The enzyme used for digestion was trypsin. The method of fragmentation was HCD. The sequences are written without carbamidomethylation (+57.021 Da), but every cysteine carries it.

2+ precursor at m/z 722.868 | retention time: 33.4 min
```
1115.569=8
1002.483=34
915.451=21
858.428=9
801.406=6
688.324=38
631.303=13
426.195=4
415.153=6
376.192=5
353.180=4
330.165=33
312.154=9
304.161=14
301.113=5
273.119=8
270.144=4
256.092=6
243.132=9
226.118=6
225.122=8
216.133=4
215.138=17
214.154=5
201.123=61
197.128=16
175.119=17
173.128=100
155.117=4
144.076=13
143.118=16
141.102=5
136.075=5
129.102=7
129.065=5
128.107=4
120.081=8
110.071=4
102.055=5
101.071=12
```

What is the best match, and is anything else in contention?
SIEISGGLGPTEER (confidence 99%)

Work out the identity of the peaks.
173.128 is a2, 201.123 is b2, 688.324 is y6, 1002.483 is y10, 330.165 is b3, 915.451 is y9, 175.119 is y1, 215.138 is internal IE-CO, 304.161 is y2, 631.303 is y5, 858.428 is y8, 312.154 is b3-H2O, 243.132 is internal IE, 225.122 is internal IE-H2O, 1115.569 is y11, 801.406 is y7, 102.055 is immonium E

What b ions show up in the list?
b2 and b3.

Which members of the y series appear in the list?
y1, y2, y5, y6, y7, y8, y9, y10 and y11.